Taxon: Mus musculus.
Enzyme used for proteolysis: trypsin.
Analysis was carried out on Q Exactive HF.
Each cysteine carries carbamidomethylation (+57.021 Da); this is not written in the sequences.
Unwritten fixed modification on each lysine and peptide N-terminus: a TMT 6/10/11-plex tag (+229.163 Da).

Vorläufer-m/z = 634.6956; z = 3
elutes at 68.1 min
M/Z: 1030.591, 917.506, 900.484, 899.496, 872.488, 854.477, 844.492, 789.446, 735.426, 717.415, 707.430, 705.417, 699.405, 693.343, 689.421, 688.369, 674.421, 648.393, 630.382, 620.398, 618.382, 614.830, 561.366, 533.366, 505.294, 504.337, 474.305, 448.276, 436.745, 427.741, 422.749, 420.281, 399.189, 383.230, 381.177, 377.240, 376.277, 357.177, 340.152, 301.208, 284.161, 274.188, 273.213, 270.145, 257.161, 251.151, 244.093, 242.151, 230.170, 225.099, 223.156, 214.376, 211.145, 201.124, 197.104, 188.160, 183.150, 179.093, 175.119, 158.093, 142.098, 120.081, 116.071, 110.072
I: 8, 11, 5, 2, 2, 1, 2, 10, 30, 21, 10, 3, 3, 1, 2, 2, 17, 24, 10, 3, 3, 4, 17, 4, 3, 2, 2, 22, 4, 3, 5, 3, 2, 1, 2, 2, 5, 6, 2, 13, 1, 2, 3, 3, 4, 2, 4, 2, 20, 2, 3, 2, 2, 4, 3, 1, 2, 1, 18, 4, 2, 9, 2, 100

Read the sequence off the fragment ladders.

The precursor appears at m/z 634.6956 with charge 3+; its neutral mass is 1901.065 Da.

Stepping through the y ions from the C-terminus, beginning from water plus a proton (19.018):
y1 175.119: +156.101 = R
y2 274.188: +99.069 = V
y4 474.305: +200.117 = a mass that would fit L/I + S, or T + V
y6 674.421: +200.116 = a mass that would fit L/I + S, or T + V
y7 789.446: +115.025 = D
y8 917.506: +128.060 = Q
y9 1030.591: +113.085 = L/I
Interval from the last y ion to the full peptide (MH+): 871.48 = a stretch that the mass alone does not identify

We read the b series from the N-terminus, starting from a proton (1.007):
b1 301.208: +300.201 = A with the terminal +229.16
b2 448.276: +147.068 = F
b3 561.366: +113.090 = L/I
b4 648.393: +87.027 = S
b5 735.426: +87.033 = S
b6 872.488: +137.062 = H

These singly charged ions give only part of the sequence: AFLSSHLQD{200.116}{200.117}VR. Leu and Ile weigh the same, so both are written L.

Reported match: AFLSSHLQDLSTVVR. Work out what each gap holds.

LS accounts for the 200.116 gap (calc. 200.116).
TV accounts for the 200.117 gap (calc. 200.116).
Calculated mass 1901.057 Da; observed 1901.065 Da.

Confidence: 99%
Peaks accounted for: 110.072 (imm. H); 735.426 (b5); 648.393 (b4); 448.276 (b2); 717.415 (b5-18); 230.170 (cleaved tag); 175.119 (y1); 674.421 (y6); 561.366 (b3); 301.208 (b1); 917.506 (y8); 707.430 (a5); 630.382 (b4-18); 789.446 (y7); 120.081 (imm. F); 1030.591 (y9); 357.177 (LQD internal); 900.484 (y8-17); 244.093 (QD internal); 257.161 (y2-17); 436.745 (b6^2); 158.093 (y1-17); 533.366 (a3); 614.830 (b9^2); 201.124 (LS internal); 197.104 (SH-28 internal); 273.213 (a1); 620.398 (a4); 427.741 (b6-18^2); 223.156 (HL-28 internal); 420.281 (a2); 251.151 (HL internal); 872.488 (b6); 844.492 (a6); 474.305 (y4); 274.188 (y2); 899.496 (y8-18); 242.151 (LQ internal); 225.099 (SH internal); 854.477 (b6-18)